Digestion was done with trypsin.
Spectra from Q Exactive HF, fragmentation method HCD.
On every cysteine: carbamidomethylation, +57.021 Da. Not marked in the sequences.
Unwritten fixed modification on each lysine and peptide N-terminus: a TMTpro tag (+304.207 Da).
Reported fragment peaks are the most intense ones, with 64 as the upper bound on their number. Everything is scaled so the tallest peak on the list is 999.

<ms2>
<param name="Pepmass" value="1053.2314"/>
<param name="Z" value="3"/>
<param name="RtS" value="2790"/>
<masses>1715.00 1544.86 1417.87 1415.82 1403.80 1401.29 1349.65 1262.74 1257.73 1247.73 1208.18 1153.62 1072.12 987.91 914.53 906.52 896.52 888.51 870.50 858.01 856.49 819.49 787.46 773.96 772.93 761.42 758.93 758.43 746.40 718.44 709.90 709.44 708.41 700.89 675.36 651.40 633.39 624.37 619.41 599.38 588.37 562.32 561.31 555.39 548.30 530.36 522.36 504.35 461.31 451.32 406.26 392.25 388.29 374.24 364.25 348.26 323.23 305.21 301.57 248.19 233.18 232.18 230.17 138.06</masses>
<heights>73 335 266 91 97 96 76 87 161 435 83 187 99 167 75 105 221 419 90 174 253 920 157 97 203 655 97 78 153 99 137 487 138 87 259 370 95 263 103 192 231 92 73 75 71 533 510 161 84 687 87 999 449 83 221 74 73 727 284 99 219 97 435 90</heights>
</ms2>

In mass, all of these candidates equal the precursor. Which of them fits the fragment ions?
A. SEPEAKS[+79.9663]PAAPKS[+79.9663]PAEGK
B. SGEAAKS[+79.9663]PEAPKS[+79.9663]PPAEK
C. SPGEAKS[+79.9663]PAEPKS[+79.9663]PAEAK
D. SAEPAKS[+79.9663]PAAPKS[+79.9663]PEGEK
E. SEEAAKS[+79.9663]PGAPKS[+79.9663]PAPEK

(C)
How many b and y ions does each candidate match? 3 for A, 3 for B, 9 for C, 2 for D and 2 for E.

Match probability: 0.99
Interpreted peaks: 451.32 y1 | 522.36 y2 | 651.40 y3 | 819.49 y5 | 709.90 y7^2 | 758.43 y8^2 | 392.25 b1 | 675.36 b4 | 746.40 b5 | 504.35 y2-H2O | 633.39 y3-H2O | 888.51 y6-H3PO4 | 700.89 y7-H2O^2 | 1417.87 y8-H3PO4 | 709.44 y8-H3PO4^2 | 773.96 y9-H3PO4^2 | 1715.00 y11-H3PO4 | 858.01 y11-H3PO4^2 | 1247.73 b7-H3PO4 | 624.37 b7-H3PO4^2 | 1415.82 b9-H3PO4 | 708.41 b9-H3PO4^2 | 1544.86 b10-H3PO4 | 772.93 b10-H3PO4^2 | 364.25 a1 | 461.31 a2 | 530.36 PK internal | 787.46 PGEAK internal | 305.21 tag ion | 758.93 y8^2 13C